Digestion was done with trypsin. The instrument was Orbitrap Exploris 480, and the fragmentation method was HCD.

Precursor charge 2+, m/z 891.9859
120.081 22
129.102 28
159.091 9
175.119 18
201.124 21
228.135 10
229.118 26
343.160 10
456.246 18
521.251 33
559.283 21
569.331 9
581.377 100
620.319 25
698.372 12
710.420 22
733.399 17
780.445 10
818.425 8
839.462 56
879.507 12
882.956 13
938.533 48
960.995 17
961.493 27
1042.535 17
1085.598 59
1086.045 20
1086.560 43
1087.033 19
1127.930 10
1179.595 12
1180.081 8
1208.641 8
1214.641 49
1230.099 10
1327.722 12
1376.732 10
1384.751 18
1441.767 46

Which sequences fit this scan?
DLIGGLEFVEEPPVLR
Probability: 99%

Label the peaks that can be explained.
120.081: immonium F; 175.119: y1; 201.124: a2; 228.135: int(IGG); 229.118: b2; 456.246: b5; 569.331: b6; 581.377: y5; 698.372: b7; 710.420: y6; 839.462: y7; 938.533: y8; 1085.598: y9; 1214.641: y10; 1327.722: y11; 1384.751: y12; 1441.767: y13

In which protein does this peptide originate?
Tryptophanase (Amuc_1995, B2UP35), residues 444 to 459.

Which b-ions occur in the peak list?
b2, b5, b6 and b7.

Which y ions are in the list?
y1, y5, y6, y7, y8, y9, y10, y11, y12 and y13.